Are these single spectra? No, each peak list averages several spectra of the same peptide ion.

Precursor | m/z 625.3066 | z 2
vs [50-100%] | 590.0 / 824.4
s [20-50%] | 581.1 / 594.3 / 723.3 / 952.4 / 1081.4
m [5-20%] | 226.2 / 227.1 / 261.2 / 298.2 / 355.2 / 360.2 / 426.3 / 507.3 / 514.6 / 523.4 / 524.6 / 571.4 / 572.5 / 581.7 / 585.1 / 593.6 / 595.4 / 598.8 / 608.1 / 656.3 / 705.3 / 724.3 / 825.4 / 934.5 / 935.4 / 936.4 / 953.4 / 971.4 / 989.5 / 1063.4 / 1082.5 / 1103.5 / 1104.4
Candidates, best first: {"APEQTESFVNK": "very strong"}
Formula: C54H84N14O20
Theoretical neutral mass: 1248.5986 Da
Explained intensity: 75%
Cleavages seen: 10 of 10
Source protein: Adenylosuccinate lyase (ade8, O60105)
Interpreted peaks:
261.2,y2
360.2,y3
507.3,y4
594.3,y5
723.3,y6
824.4,y7
952.4,y8
1081.4,y9
590.0,y10 2+
298.2,b3
426.3,b4
656.3,b6
989.5,b9
1103.5,b10
705.3,y6-H2O
934.5,y8-H2O
935.4,y8-NH3
1063.4,y9-H2O
971.4,b9-H2O
595.4,y5 isotope
724.3,y6 isotope
825.4,y7 isotope
936.4,y8-NH3 isotope
953.4,y8 isotope
1082.5,y9 isotope

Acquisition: The material is from Schizosaccharomyces pombe. The experiment used CID for fragmentation. Fragment masses are of low resolution, good to about 0.5 m/z.